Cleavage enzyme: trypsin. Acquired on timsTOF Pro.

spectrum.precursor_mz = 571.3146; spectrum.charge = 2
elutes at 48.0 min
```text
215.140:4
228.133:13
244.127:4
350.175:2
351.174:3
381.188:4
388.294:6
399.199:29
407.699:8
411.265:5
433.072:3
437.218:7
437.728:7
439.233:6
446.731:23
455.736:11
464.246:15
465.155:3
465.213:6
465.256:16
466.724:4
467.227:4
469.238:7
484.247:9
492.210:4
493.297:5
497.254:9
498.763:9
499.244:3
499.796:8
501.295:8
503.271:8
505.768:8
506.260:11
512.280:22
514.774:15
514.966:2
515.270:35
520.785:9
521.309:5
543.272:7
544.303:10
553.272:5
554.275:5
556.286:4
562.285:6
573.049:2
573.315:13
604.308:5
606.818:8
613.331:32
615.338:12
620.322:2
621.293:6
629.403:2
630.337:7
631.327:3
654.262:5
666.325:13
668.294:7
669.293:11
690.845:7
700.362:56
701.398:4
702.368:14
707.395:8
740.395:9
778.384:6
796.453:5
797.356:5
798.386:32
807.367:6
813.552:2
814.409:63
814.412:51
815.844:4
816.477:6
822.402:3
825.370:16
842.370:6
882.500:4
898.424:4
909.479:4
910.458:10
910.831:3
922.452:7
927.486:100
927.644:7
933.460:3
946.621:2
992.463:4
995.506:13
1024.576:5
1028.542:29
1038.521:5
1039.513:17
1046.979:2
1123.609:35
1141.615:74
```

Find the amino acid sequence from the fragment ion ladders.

The precursor, m/z 571.3146 with charge state 2+, has neutral mass 1140.615 Da.

y-ion series, C-terminus onward, starting at 19.018 (water plus a proton):
y? 399.199: +380.181 = unidentified residues
y? 512.280: +113.081 = L/I
y? 613.331: +101.051 = T
y? 700.362: +87.031 = S
y? 814.409: +114.047 = N
y? 927.486: +113.077 = L/I
y? 1028.542: +101.056 = T
From the end of the y ladder to the whole peptide (MH+): 113.08 = L/I

Here is the b series, read from the N-terminus and starting from a proton (1.007):
b2 215.140: +214.133 = a gap, perhaps L/I + T
b? 630.337: +415.197 = unidentified residues
b? 995.506: +365.169 = unidentified residues
Step from the last b ion to MH+ less water: 128.11 = K

Between the cleavages of b 995.506 and y 399.199, by the precursor mass: 252.08 = a gap, perhaps D + H

Reading, N- to C-terminus: LTLNSTL<gap 252.08>K (unresolved stretches are given as masses). Any L could be I.

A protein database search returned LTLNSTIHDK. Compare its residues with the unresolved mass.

The gap of 252.08 is HD, calculated 252.086.
Its calculated mass is 1140.614 Da, and the precursor gives 1140.615.

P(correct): 0.99
Peak labels: b2 (215.140), y2-H2O (244.127), y3-H2O (381.188), y3 (399.199), y7²⁺ (407.699), internal-STIH (439.233), y8-NH3²⁺ (455.736), y8²⁺ (464.246), internal-TIHD (467.227), y9-H2O²⁺ (505.768), y9-NH3²⁺ (506.260), y4 (512.280), y9²⁺ (514.774), y5 (613.331), b6 (630.337), y6 (700.362), y7 (814.409), y8-H2O (909.479), y8-NH3 (910.458), y8 (927.486), b9 (995.506), y9 (1028.542), precursor (1141.615)